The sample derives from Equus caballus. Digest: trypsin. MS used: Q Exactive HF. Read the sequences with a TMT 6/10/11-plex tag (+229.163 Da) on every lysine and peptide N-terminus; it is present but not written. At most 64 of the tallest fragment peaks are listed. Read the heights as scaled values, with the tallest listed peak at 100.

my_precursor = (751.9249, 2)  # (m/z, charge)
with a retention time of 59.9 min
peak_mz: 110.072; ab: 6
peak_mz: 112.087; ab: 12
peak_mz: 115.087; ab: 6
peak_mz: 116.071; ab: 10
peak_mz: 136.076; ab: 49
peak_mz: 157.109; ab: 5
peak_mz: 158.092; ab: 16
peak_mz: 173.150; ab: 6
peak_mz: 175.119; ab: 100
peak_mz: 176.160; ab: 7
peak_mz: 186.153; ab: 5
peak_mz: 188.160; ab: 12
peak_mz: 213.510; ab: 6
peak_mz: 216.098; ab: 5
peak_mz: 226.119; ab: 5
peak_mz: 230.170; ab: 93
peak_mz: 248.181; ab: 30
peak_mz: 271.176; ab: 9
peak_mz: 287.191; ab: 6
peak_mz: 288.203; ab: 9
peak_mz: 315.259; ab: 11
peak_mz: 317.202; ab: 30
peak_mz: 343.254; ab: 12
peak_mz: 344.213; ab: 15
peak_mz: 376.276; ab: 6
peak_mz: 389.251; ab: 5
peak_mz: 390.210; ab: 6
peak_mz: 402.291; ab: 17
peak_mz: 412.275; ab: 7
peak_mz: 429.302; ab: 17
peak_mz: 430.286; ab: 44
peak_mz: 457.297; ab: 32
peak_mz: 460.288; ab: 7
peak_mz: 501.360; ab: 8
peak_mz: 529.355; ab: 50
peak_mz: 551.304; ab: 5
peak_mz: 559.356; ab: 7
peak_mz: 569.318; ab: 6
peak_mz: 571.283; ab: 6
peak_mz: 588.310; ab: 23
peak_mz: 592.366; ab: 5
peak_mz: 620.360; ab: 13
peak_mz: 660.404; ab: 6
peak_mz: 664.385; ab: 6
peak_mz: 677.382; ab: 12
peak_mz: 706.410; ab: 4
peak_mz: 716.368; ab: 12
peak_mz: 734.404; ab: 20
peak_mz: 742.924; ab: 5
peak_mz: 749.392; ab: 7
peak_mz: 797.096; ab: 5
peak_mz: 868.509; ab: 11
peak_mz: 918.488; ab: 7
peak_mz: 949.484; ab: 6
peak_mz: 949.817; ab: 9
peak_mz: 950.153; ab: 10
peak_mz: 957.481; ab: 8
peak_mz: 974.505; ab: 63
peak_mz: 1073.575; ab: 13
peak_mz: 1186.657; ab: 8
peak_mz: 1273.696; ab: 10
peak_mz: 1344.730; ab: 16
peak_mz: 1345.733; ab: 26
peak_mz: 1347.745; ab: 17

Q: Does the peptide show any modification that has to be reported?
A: No, none.

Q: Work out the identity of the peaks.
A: 175.119 y1 +R, 288.203 y2 +L, 749.392 y7, 974.505 y9 +PQ, 1073.575 y10 +V, 1186.657 y11 +I, 317.202 b1 +S, 430.286 b2 +I, 529.355 b3 +V, 868.509 b7, 157.109 y1-H2O, 158.092 y1-NH3, 271.176 y2-NH3, 957.481 y9-NH3, 412.275 b2-H2O, 402.291 a2, 501.360 a3, 742.924 p-H2O(2+), 226.119 internal-PQ, 112.087 imm(R-NH3), 136.076 imm(Y), 230.170 intact tag

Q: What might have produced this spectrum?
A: SIVPQGGPYSLR
Confidence: firm, 99%